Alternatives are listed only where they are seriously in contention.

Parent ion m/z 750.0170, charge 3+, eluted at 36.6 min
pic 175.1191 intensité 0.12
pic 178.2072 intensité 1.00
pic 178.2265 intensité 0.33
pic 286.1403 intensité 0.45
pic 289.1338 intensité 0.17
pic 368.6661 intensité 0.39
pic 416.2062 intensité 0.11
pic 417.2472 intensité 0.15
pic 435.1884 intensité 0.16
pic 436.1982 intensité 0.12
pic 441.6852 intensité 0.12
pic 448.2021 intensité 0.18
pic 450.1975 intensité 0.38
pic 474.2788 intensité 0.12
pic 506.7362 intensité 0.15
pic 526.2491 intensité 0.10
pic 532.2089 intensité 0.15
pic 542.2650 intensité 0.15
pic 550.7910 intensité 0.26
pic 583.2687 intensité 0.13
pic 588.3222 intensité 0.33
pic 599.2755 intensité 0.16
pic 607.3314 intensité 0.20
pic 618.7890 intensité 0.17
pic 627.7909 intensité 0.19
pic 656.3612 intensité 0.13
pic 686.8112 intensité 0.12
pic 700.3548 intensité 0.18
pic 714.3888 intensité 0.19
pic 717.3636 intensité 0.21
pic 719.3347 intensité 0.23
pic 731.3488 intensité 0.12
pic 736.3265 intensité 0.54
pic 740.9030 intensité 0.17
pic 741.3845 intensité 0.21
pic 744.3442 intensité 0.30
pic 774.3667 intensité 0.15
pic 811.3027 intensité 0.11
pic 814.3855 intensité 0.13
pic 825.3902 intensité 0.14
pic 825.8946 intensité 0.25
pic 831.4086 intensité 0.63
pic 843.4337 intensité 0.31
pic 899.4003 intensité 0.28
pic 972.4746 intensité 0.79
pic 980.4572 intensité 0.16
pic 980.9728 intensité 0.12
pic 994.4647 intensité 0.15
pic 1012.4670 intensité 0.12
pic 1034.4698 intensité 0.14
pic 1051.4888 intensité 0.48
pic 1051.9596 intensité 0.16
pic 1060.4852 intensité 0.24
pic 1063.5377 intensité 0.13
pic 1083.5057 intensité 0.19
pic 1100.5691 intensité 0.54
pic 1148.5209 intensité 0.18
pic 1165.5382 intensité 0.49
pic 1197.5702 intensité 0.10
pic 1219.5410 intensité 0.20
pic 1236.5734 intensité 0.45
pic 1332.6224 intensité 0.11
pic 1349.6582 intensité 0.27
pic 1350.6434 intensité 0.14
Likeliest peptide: KC(cam)YFHYLANGYNENNGRK
Confidence: firm
Precursor mass error: +0.5 ppm
Matched intensity: 57%
Assigned peaks:
  289.1338 b2
  368.6661 b5^2
  416.2062 y7^2
  441.6852 b6-17^2
  448.2021 int(YFH)
  450.1975 b6^2
  474.2788 y4
  506.7362 b7^2
  526.2491 y9^2
  542.2650 b8^2
  583.2687 y10^2
  588.3222 y5
  599.2755 b4
  618.7890 y11^2
  627.7909 b10^2
  717.3636 y6
  736.3265 b5
  744.3442 precursor-17^3
  814.3855 y7-17
  825.3902 y14^2
  825.8946 y14^2+i
  831.4086 y7
  899.4003 b6
  980.4572 y16^2
  994.4647 y8
  1012.4670 b7
  1034.4698 y9-17
  1051.4888 y9
  1051.9596 y17-17^2
  1060.4852 y17^2
  1083.5057 b8
  1148.5209 y10-17
  1165.5382 y10
  1197.5702 b9
  1219.5410 y11-17
  1236.5734 y11
  1332.6224 y12-17
  1349.6582 y12

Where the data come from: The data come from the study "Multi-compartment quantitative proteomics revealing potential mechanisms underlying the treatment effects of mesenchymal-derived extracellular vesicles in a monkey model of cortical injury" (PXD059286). The sample is from Macaca mulatta. Sample conditions: material: depleted plasma; health: cortical injury of primary motor cortex; time: 14 days after injury (before second infusion). Protein cleavage by trypsin. The mass spectrometer used was Orbitrap Fusion Lumos, with HCD as the fragmentation method.